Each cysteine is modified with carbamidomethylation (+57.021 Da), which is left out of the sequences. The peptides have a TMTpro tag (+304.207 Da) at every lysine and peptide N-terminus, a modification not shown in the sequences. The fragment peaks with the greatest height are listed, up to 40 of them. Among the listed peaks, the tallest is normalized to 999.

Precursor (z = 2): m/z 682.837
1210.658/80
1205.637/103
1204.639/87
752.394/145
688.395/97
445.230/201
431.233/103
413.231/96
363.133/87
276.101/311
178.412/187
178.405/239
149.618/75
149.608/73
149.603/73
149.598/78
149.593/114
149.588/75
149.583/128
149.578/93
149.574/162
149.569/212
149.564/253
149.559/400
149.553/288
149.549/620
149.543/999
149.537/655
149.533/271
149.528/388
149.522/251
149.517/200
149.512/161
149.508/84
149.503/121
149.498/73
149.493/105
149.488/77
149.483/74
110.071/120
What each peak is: nothing assigned
Possible sequences: unidentified

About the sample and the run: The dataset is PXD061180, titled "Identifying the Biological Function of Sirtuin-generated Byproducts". Sample from Homo sapiens. Experimental condition: strain: HCT116; material: cell lysate; extract: soluble fraction after 48-58 °C heat gradient; multiplexed treatments: water control, O-acetyl-ADP-ribose, ADP-ribose, nicotinamide, NAD, AMP (1 mM each). Digest: trypsin. Note that the data were acquired on Orbitrap Fusion Lumos with HCD fragmentation.